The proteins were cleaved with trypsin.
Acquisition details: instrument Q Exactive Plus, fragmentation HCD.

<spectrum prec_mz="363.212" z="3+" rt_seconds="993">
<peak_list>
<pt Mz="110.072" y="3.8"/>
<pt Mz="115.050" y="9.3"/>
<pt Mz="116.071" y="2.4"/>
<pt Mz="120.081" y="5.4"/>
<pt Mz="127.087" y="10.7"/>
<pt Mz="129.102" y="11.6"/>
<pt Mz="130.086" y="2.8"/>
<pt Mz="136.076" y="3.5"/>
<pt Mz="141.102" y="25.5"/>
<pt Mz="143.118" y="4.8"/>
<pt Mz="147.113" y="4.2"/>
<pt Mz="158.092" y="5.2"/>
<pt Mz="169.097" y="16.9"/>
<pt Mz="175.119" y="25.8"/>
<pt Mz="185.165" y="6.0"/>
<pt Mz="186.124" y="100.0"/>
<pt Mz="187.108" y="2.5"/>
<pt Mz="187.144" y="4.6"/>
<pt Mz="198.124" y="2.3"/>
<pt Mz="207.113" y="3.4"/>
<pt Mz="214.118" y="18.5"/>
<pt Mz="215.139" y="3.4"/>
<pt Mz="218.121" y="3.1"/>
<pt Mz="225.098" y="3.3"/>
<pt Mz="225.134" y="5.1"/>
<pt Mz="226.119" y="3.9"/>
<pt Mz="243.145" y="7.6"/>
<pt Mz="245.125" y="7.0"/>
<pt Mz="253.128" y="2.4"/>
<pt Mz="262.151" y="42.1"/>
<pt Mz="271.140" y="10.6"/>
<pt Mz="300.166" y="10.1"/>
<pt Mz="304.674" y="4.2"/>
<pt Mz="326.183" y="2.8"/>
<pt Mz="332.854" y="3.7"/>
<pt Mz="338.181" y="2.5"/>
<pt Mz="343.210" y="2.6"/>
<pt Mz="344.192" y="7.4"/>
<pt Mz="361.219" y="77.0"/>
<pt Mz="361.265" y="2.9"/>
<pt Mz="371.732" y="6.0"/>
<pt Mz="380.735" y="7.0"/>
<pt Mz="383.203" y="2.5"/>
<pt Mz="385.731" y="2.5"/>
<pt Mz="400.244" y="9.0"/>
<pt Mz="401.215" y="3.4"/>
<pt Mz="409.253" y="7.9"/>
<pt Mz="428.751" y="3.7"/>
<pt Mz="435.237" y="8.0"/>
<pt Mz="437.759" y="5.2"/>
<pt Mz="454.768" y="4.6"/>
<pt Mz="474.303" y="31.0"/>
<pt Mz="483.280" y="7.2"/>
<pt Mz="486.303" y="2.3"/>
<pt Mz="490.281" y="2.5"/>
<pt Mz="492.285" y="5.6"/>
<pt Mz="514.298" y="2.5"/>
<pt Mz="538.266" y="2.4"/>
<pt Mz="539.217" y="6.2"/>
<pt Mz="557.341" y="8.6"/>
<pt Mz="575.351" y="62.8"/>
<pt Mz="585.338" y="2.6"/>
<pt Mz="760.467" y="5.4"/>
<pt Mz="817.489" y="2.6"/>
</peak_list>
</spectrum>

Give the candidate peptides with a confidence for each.
NVGK(gg)TLVSR [very high]

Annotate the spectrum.
158.092: y1-NH3; 169.097: int VS-H2O; 175.119: y1; 186.124: a2; 187.108: int VS; 187.144: int TL-CO; 214.118: b2; 215.139: int TL; 243.145: a3; 245.125: y2-NH3; 253.128: b3-H2O; 262.151: y2; 271.140: b3; 300.166: int GK(gg); 343.210: y3-H2O; 344.192: y3-NH3; 361.219: y3; 383.203: int GK(gg)T-H2O; 400.244: y6-H2O^2+; 401.215: int GK(gg)T; 428.751: y7-H2O^2+; 437.759: y7^2+; 474.303: y4; 514.298: int GK(gg)TL; 557.341: y5-H2O; 575.351: y5; 817.489: y6

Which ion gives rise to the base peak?
The annotation at m/z 186.124 is a2, which stands for the first 2 residues (NV), charge 1+, minus CO.

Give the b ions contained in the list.
b2 and b3.